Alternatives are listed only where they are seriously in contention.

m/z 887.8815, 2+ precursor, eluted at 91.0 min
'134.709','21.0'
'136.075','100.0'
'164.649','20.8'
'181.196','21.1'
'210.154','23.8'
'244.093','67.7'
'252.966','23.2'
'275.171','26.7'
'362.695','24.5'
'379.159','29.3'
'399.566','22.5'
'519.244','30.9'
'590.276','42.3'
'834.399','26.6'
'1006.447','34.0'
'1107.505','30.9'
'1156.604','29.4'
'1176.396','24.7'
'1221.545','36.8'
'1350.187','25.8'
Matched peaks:
y(2): 275.171
y(4): 519.244
y(5): 590.276
y(7): 834.399
y(9): 1006.447
y(10): 1107.505
y(11): 1221.545
b(3): 244.093
Imm-Y: 136.075
Peptide call: GDAYFNTGDLMAEDQK - 99%
Molecular formula: C75H111N19O29S
Theoretical neutral mass: 1773.7516 Da
Bond coverage: 8 of 15
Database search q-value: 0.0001
Protein: long-chain-fatty-acid--CoA ligase (SLC27A6, A0A671W167)
Location: 476-491
Measured neutral mass: 1773.748 Da
Order not shown by the fragments: G1-A3, Y4-F5, G8-D9, L10-M11, E13-D14, Q15-K16

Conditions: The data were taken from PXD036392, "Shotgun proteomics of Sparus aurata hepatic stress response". The sample comes from Sparus aurata. Sample conditions: material: liver; trial: net handling; time: 45 days. The protease here was trypsin. MS/MS acquired on Q Exactive.